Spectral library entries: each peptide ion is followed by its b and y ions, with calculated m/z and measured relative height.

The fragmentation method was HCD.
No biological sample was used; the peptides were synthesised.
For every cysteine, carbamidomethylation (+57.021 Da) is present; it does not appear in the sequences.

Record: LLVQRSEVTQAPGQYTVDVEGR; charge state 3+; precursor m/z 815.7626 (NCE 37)
<peaks>
* (1220.591 | 1000) (y11)
* (175.119 | 910) (y1)
* (938.458 | 809) (y8)
* (460.251 | 801) (y4)
* (227.175 | 604) (b2)
* (775.394 | 592) (y7)
* (1123.538 | 571) (y10)
* (1225.690 | 521) (b11)
* (232.140 | 518) (y2)
* (826.478 | 475) (b7)
* (674.347 | 345) (y6)
* (996.493 | 295) (y18 2+)
* (1026.594 | 290) (b9)
* (575.278 | 277) (y5)
</peaks>

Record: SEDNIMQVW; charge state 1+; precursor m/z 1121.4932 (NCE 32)
<peaks>
* (559.236 | 1000) (b5)
* (446.152 | 806) (b4)
* (217.082 | 318) (b2)
* (205.097 | 234) (y1)
* (304.166 | 219) (y2)
* (690.276 | 217) (b6)
* (332.109 | 212) (b3)
* (818.335 | 129) (b7)
* (917.403 | 68) (b8)
* (432.224 | 19) (y3)
</peaks>

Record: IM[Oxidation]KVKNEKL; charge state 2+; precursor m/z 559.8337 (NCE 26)
<peaks>
* (494.286 | 1000) (b8 2+)
* (503.282 | 688) (y4)
* (503.292 | 688) (y8 2+)
* (858.541 | 398) (y7)
* (261.127 | 179) (b2)
* (730.446 | 170) (y6)
* (631.377 | 139) (y5)
* (389.222 | 116) (b3)
* (429.774 | 101) (y7 2+)
* (260.197 | 91) (y2)
* (859.471 | 87) (b7)
</peaks>

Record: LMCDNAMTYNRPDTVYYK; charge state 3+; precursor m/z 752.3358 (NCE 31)
<peaks>
* (1005.938 | 1000) (y16 2+)
* (147.113 | 750) (y1)
* (310.176 | 630) (y2)
* (868.409 | 467) (y14 2+)
* (473.239 | 409) (y3)
* (775.869 | 397) (y12 2+)
* (811.388 | 359) (y13 2+)
* (710.349 | 326) (y11 2+)
* (925.923 | 264) (y15 2+)
* (245.132 | 223) (b2)
* (1071.458 | 204) (y17 2+)
* (659.825 | 172) (y10 2+)
* (1419.690 | 150) (y11)
* (673.356 | 144) (y5)
* (1318.643 | 143) (y10)
* (1155.579 | 134) (y9)
* (885.435 | 126) (y7)
</peaks>

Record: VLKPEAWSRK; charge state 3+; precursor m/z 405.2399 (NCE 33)
<peaks>
* (873.458 | 1000) (y7)
* (437.233 | 606) (y7 2+)
* (647.362 | 391) (y5)
* (776.405 | 278) (y6)
* (390.246 | 218) (y3)
* (576.325 | 215) (y4)
* (501.280 | 178) (y8 2+)
* (147.113 | 38) (y1)
* (213.160 | 28) (b2)
* (557.822 | 26) (y9 2+)
* (324.185 | 19) (y5 2+)
* (638.387 | 17) (b6)
* (303.214 | 16) (y2)
* (288.666 | 16) (y4 2+)
* (388.706 | 16) (y6 2+)
* (567.350 | 10) (b5)
</peaks>

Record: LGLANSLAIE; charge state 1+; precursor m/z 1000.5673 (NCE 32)
<peaks>
* (740.430 | 1000) (b8)
* (556.309 | 971) (b6)
* (355.234 | 662) (b4)
* (669.393 | 566) (b7)
* (284.197 | 439) (b3)
* (261.145 | 408) (y2)
* (469.277 | 346) (b5)
* (171.113 | 284) (b2)
</peaks>

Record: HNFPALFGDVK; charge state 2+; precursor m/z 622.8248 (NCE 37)
<peaks>
* (252.109 | 1000) (b2)
* (246.181 | 501) (y2)
* (147.113 | 405) (y1)
* (846.472 | 321) (y8)
* (399.178 | 293) (b3)
* (565.298 | 269) (y5)
* (418.230 | 213) (y4)
* (680.352 | 185) (b6)
* (567.267 | 138) (b5)
* (678.382 | 132) (y6)
* (993.540 | 108) (y9)
* (999.468 | 80) (b9)
* (361.208 | 67) (y3)
* (749.419 | 67) (y7)
* (1107.583 | 55) (y10)
* (827.420 | 26) (b7)
* (423.740 | 13) (y8 2+)
* (884.441 | 10) (b8)
* (340.679 | 9) (b6 2+)
* (1098.537 | 8) (b10)
* (496.230 | 8) (b4)
</peaks>